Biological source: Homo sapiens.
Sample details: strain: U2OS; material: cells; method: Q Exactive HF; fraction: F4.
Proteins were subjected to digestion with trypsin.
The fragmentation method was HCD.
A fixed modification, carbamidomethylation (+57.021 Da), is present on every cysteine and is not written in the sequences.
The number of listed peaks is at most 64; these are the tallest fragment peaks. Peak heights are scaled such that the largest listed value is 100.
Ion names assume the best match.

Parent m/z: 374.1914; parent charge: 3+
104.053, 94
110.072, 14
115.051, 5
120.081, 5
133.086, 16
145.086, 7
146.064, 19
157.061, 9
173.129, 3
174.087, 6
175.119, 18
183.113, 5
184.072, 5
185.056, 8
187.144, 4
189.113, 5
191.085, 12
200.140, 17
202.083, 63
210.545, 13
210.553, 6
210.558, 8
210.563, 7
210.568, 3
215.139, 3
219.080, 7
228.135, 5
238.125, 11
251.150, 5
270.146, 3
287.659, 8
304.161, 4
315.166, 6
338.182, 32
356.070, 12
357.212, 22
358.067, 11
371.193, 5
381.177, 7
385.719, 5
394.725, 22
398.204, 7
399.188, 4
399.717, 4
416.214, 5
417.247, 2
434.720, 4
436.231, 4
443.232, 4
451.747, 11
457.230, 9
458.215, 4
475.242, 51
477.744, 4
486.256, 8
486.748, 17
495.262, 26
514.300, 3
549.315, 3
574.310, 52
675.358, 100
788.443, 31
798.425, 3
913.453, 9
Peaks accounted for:
104.053 → immonium M
110.072 → immonium H
174.087 → int SN-CO
175.119 → y1
184.072 → int SN-H2O
187.144 → int LT-CO
191.085 → a2
200.140 → int NL-CO
202.083 → int SN
215.139 → int LT
219.080 → b2
228.135 → int NL
238.125 → y3++
287.659 → y4++
315.166 → int SNL
338.182 → y2
385.719 → y6-H2O++
394.725 → y6++
416.214 → int SNLT
443.232 → y7-NH3++
451.747 → y7++
457.230 → y3-H2O
458.215 → y3-NH3
475.242 → y3
486.256 → y8-H2O++
486.748 → y8-NH3++
495.262 → y8++
574.310 → y4
675.358 → y5
788.443 → y6
Candidates:
  MSNLTVHYR (almost certain)
Modifications: none; Intensity explained: 73%; Organism: Homo sapiens; Neutral mass: 1119.552 Da; Residues whose order the peaks leave open: none